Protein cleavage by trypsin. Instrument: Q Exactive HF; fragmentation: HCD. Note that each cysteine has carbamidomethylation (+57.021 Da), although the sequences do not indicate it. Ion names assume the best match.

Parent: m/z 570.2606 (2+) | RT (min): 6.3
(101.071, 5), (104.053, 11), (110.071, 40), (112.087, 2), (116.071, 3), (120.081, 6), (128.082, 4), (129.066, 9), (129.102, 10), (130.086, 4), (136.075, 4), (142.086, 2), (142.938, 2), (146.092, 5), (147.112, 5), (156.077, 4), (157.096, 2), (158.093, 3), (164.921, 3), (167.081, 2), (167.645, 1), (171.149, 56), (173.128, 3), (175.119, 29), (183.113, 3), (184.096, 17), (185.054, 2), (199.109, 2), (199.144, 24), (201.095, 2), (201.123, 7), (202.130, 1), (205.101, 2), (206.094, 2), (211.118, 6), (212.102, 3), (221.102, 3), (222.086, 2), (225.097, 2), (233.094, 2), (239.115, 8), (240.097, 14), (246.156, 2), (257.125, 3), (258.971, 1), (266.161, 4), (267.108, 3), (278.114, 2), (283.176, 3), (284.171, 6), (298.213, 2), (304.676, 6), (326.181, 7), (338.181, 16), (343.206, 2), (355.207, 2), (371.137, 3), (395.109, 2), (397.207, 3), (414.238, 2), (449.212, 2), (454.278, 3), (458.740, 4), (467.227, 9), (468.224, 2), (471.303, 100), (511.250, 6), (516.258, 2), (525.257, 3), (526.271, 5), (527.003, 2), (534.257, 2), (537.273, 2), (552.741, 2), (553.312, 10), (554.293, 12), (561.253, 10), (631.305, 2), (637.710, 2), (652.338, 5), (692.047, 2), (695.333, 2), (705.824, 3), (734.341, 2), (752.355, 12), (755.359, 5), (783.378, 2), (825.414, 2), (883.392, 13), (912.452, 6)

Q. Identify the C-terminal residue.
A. Arginine (R).

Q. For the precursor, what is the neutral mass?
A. Applying (m/z − 1.00728) × 2 yields 1138.507 Da.

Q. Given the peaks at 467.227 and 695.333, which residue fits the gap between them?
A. A difference of 228.106 is observed; it matches lysine (K) with succinylation, residue mass 228.111.

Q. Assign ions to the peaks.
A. 175.119 = y1+; 338.181 = y2+; 240.097 = b2-NH3+; 883.392 = y6+; 752.355 = y5+; 104.053 = M immonium; 561.253 = prec-H2O++; 467.227 = y3+; 239.115 = b2-H2O+; 101.071 = a1+; 136.075 = Y immonium; 371.137 = b3-NH3+; 257.125 = b2+; 158.093 = y1-NH3+; 734.341 = y5-H2O+; 449.212 = y3-H2O+; 695.333 = y4+; 112.087 = R-NH3 immonium

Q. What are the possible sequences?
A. QQMGK[Succinyl]EYR
Reliability: 99%

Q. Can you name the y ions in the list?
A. y1, y2, y3, y4, y5 and y6.

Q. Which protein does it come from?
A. 14-3-3 protein beta/alpha (Ywhab, Q9CQV8), residues 78 to 85.